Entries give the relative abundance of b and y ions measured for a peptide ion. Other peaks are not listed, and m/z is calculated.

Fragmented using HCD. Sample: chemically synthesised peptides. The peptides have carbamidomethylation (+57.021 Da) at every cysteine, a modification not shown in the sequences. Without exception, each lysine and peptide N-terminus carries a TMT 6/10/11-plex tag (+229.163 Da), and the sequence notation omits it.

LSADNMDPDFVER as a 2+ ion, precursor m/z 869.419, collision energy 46
(1188.540 2) b9
(976.461 13) b7
(861.434 3) b6
(762.378 47) y6
(730.393 28) b5
(665.325 4) y5
(616.350 46) b4
(550.298 68) y4
(501.323 11) b3
(430.286 27) b2
(403.230 7) y3
(343.254 58) b1
(304.162 13) y2
(175.119 100) y1

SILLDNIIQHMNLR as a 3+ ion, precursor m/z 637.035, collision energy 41
(1366.726 1) y11
(1253.642 3) y10
(1239.751 1) b9
(1138.615 3) y9
(1111.692 2) b8
(1024.572 3) y8
(998.608 14) b7
(911.488 39) y7
(885.524 85) b6
(798.404 52) y6
(771.481 100) b5
(670.345 43) y5
(656.454 33) b4
(543.370 89) b3
(533.286 30) y4
(456.248 3) y7^2
(430.286 49) b2
(402.246 10) y3
(335.676 14) y5^2
(317.202 23) b1
(288.203 7) y2
(175.119 29) y1

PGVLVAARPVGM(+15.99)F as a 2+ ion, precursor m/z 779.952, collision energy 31
(1232.682 5) y12
(1076.592 18) y10
(993.641 11) b8
(963.508 15) y9
(864.440 15) y8
(837.540 16) b7
(793.403 7) y7
(766.502 29) b6
(722.365 4) y6
(697.413 20) b12^2
(695.465 49) b5
(623.895 9) b11^2
(596.397 59) b4
(595.385 11) b10^2
(566.264 28) y5
(497.324 60) b8^2
(483.313 100) b3
(384.244 34) b2
(370.143 9) y3
(327.223 4) b1
(313.122 6) y2
(166.086 7) y1